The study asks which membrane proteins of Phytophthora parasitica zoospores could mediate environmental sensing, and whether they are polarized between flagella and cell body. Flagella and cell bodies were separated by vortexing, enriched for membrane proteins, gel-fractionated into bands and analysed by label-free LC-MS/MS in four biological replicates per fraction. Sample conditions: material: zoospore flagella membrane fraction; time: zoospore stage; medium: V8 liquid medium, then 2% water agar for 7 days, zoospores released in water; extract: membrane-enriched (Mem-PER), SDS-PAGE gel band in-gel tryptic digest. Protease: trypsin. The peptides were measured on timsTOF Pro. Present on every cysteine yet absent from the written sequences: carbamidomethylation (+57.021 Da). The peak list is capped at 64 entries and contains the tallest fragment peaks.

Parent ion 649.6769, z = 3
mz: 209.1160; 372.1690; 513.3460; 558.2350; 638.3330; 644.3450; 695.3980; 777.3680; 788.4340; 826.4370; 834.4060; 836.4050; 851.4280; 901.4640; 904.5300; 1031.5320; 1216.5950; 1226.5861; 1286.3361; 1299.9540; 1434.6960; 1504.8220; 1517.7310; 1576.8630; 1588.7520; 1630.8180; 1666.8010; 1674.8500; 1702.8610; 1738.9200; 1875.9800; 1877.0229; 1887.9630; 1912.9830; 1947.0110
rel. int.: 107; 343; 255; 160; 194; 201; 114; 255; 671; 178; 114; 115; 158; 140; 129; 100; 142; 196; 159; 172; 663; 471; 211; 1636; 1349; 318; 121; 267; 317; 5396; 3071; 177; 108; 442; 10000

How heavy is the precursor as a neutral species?
From (m/z − 1.00728) × 3 we get 1946.009 Da.

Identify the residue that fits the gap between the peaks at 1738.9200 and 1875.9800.
The interval measures 137.0600 and matches histidine (H), residue mass 137.0589.

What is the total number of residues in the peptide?
The peptide has 17 residues.

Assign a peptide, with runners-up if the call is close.
AHYADLSERPFFPGLVK
Assignment confidence: 0.99
Alternatives: nothing close

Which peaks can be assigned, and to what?
mz,ion
513.3460,y5
904.5300,y8
695.3980,y12²⁺
1504.8220,y13
788.4340,y14²⁺
1738.9200,y15
1875.9800,y16
372.1690,b3
558.2350,b5
1434.6960,b12
1588.7520,b14
851.4280,b15²⁺
1947.0110,parent

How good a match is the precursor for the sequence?
m/z (calc) = 649.6756; error = +2.0 ppm.